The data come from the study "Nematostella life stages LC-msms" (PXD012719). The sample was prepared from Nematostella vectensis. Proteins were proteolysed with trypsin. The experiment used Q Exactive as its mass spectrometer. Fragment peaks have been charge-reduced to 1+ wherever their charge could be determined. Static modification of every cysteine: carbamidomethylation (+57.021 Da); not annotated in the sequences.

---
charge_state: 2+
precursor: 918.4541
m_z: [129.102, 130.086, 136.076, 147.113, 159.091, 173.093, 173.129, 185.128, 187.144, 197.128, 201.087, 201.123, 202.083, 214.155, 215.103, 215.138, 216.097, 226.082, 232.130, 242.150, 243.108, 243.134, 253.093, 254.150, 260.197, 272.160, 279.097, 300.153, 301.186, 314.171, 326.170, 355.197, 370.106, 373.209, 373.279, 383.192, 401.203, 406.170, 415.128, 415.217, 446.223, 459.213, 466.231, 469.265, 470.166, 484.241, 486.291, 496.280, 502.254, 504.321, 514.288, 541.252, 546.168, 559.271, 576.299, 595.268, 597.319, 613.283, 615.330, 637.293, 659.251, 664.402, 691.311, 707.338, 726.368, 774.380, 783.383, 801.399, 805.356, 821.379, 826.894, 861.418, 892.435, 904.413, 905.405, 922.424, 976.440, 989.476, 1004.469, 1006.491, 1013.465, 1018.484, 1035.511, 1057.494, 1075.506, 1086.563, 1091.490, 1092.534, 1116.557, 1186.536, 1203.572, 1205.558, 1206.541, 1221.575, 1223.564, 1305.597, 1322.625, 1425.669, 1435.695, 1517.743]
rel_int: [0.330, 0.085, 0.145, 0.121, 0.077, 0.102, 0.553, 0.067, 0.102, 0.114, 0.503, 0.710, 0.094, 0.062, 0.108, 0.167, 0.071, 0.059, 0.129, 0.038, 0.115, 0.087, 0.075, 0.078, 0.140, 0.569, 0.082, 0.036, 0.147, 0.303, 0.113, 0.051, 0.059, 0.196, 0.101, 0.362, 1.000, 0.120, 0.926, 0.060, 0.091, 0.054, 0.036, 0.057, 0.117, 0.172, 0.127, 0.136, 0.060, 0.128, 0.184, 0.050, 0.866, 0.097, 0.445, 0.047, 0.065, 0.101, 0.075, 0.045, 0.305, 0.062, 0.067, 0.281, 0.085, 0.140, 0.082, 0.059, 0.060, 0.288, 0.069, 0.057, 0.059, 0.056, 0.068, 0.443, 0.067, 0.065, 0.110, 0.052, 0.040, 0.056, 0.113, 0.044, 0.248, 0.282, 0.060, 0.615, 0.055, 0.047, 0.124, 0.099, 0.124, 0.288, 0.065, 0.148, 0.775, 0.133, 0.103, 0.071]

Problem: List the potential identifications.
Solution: SLAEITEGLTNMKESNV
Match probability: 99%

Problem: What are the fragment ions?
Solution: b(4) 401.20, y(12) 1322.63, b(2) 201.12, y(10) 1092.53, b(3) 272.16, a(2) 173.13, int(AE) 201.09, y(5) 576.30, y(8) 922.42, b(4)-H2O 383.19, int(LAE) 314.17, y(7) 821.38, y(11) 1221.58, y(6) 707.34, y(10)-NH3 1075.51, a(4) 373.21, b(5) 514.29, int(IT) 215.14, y(12)-NH3 1305.60, b(5)-H2O 496.28, y(2) 232.13, a(5) 486.29, y(11)-H2O 1203.57, int(IT-H2O) 197.13, y(9) 1035.51, y(2)-NH3 215.10, y(13) 1435.70, int(AE-CO) 173.09, int(IT-CO) 187.14, y(5)-NH3 559.27, int(SN) 202.08, int(EI) 243.13, b(7)-H2O 726.37, b(8)-H2O 783.38, b(3)-H2O 254.15, b(6) 615.33, int(TN) 216.10, b(14) 1517.74, y(8)-NH3 905.41, int(LA) 185.13, b(6)-H2O 597.32, int(AEIT) 415.22, b(8) 801.40, y(9)-NH3 1018.48, y(8)-H2O 904.41, int(EGL) 300.15

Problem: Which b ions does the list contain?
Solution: b2, b3, b4, b5, b6, b8 and b14.

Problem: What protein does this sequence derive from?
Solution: Uncharacterized protein (NEMVEDRAFT_v1g245886, A7SKK5), residues 298 to 314.

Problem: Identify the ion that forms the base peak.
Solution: m/z: 401.203 | Ion: b(4) | Description: the first 4 residues (SLAE), charge 1+

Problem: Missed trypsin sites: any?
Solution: 1, namely after K13.